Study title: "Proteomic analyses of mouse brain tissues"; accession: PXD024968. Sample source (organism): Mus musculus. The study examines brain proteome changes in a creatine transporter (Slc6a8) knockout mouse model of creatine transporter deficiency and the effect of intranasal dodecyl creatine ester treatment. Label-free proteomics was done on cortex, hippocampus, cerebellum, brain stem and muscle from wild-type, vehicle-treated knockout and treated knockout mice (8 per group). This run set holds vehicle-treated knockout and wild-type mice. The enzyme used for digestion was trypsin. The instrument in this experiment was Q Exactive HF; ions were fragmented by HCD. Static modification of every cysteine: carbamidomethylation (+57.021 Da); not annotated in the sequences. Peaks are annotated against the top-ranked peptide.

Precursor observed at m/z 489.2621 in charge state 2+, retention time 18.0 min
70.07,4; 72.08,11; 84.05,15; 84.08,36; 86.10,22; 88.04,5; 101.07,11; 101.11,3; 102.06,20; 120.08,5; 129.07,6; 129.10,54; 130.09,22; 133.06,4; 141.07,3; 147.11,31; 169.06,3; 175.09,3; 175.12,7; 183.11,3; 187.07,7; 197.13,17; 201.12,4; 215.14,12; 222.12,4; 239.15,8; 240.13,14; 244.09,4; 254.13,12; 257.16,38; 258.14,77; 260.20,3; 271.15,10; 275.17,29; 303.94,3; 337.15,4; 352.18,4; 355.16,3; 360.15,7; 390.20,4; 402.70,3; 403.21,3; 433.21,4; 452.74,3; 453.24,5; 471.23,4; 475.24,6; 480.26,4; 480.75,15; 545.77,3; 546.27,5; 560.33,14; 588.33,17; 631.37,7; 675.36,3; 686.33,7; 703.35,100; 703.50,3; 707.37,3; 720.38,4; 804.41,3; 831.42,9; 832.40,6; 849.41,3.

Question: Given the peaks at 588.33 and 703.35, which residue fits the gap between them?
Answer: A residue mass of 115.03, that of aspartate (D), matches the observed gap of 115.02.

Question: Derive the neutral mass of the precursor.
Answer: 976.510 Da, found by subtracting 1.00728 from the m/z and multiplying the difference by 2.

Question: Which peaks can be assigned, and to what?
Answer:
147.11 y1
275.17 y2
390.20 y3
707.37 y6
271.15 b2
475.24 b4
588.33 b5
703.35 b6
352.18 b6²⁺
831.42 b7
129.10 y1-H2O
130.09 y1-NH3
257.16 y2-H2O
258.14 y2-NH3
254.13 b2-NH3
686.33 b6-NH3
560.33 a5
675.36 a6
480.26 prec-H2O²⁺
480.75 prec-NH3²⁺
244.09 DQ internal
433.21 FGID internal
84.05 Q-NH3 immonium
84.08 K-NH3 immonium
86.10 L/I immonium
88.04 D immonium
101.07 Q immonium
101.11 K immonium
120.08 F immonium

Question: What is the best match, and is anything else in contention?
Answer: NRFGIDQK
Estimated probability: 99%

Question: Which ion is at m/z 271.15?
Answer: At m/z 271.15 the ion is b2, which denotes the first 2 residues (NR), charge 1+.